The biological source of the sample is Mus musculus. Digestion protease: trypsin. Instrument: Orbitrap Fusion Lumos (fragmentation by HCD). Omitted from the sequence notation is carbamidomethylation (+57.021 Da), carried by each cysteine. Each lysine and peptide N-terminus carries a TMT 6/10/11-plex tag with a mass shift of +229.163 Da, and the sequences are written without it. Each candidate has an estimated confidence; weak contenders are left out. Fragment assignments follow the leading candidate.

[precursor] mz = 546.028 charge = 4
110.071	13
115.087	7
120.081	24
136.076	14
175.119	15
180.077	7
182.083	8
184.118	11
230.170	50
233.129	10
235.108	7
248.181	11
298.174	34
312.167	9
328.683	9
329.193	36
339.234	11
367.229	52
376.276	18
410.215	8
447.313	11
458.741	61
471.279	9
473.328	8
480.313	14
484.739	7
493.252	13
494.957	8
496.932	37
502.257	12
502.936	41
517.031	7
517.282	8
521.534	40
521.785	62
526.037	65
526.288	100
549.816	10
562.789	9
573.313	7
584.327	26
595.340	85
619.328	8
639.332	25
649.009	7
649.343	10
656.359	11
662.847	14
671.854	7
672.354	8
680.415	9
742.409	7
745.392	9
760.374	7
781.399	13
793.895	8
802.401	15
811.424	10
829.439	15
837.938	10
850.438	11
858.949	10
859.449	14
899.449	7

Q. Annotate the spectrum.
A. 175.119 = y1 +R, 329.193 = y3 +PG, 656.359 = y7, 328.683 = y7²⁺, 410.215 = y8²⁺ +Y, 458.741 = y9²⁺ +P, 367.229 = b1 +H, 184.118 = b1²⁺, 480.313 = b2 +I, 595.340 = b3 +D, 298.174 = b3²⁺, 742.409 = b4 +F, 829.439 = b5 +S, 549.816 = b7²⁺ +LR, 312.167 = y3-NH3, 639.332 = y7-NH3, 802.401 = y8-NH3, 899.449 = y9-NH3, 493.252 = y10-H3PO4²⁺, 858.949 = y16-H3PO4²⁺, 811.424 = b5-H2O, 584.327 = b8-H3PO4²⁺, 339.234 = a1, 521.534 = prec-H3PO4⁴⁺, 235.108 = internal-FS, 110.071 = imm H, 120.081 = imm F, 136.076 = imm Y, 230.170 = cleaved tag, 521.785 = prec-H3PO4⁴⁺ isotope, 859.449 = y16-H3PO4²⁺ isotope

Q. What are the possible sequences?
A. HIDFSLRS(+79.97)PYGGGRPGR - very strong, 99%